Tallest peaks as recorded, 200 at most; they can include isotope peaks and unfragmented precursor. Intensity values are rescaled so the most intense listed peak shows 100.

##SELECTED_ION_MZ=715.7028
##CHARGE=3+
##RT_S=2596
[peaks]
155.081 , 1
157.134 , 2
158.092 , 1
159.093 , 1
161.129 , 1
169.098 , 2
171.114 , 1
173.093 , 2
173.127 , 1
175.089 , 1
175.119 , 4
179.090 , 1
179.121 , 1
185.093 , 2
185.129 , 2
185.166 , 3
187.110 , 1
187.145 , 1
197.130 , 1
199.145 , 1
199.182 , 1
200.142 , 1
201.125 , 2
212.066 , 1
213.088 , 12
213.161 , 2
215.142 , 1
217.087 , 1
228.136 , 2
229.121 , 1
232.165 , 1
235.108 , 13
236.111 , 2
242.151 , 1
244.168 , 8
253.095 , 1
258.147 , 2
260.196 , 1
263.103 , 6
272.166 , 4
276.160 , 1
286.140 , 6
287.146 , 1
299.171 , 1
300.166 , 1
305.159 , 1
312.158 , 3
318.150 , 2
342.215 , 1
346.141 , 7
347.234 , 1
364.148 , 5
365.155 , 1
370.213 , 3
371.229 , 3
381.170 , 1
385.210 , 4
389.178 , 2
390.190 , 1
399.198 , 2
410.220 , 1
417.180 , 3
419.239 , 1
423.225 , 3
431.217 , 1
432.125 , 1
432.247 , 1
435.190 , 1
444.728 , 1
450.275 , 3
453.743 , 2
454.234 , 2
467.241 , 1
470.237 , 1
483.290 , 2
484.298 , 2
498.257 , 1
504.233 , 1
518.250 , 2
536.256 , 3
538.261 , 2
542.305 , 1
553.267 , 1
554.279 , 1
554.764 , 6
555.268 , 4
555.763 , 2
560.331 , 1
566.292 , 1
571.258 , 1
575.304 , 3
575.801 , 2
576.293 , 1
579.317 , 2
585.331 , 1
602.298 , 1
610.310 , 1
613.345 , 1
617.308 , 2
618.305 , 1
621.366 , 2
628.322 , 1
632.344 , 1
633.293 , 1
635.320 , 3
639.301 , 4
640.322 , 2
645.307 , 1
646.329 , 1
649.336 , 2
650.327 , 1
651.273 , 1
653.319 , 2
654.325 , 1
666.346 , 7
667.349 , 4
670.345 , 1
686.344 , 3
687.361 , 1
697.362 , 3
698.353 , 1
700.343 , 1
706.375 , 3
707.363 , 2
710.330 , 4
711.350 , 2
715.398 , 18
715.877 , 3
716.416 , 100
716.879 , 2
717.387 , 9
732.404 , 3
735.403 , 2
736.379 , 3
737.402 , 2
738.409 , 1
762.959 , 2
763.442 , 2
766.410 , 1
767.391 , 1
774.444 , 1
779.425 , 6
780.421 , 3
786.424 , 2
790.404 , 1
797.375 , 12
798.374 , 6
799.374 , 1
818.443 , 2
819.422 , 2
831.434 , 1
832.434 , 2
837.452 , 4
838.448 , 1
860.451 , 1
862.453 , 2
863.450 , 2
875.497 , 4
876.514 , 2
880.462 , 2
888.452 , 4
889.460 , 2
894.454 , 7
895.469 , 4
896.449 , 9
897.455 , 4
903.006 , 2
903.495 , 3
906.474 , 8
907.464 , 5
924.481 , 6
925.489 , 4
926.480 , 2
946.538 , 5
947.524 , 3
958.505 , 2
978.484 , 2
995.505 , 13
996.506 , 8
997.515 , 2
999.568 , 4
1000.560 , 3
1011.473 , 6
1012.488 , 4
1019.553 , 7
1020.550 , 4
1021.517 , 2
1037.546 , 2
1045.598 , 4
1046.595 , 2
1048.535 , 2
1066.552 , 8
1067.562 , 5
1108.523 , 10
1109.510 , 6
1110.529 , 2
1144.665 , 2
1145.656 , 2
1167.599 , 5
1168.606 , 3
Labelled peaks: y2 +EK (276.160) | y3 +F (423.225) | y4 +D (538.261) | y5 +T (639.301) | y6 +A (710.330) | y7 +S (797.375) | y8 +V (896.449) | y9 +D (1011.473) | y10 +P (1108.523) | y10(2+) (554.764) | b2 +[+57.0215]-TI (272.166) | b3 +V (371.229) | b5 +LH (621.366) | b7 +DT (837.452) | b8 +S (924.481) | b9 +L (1037.546) | y2-H2O (258.147) | y7-H2O(2+) (390.190) | y11-H2O(2+) (602.298) | b7-H2O (819.422) | b7-H2O(2+) (410.220) | b8-H2O (906.474) | b8-H2O(2+) (453.743) | b9-H2O (1019.553) | b17-H2O(2+) (926.480) | a2 (244.168) | int. PDV (312.158) | int. ATDF (435.190) | y10(2+) 13C (555.268) | y7 13C (798.374) | y7 13C2 (799.374) | y8 13C (897.455) | b8 13C (925.489) | b9-H2O 13C (1020.550)
Interpretation: [+57.0215]-TIVLHDTSLPDVSATDFEK, 60%
Neutral mass: 2144.087 Da

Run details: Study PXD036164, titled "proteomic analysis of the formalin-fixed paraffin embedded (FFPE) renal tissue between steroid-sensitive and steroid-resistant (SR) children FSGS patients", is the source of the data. The sample was prepared from Homo sapiens. Experimental condition: material: kidney biopsy, formalin-fixed paraffin-embedded; clinical group: focal segmental glomerulosclerosis (children). The enzyme used for digestion was trypsin. MS instrument: Q Exactive HF | fragmentation: HCD.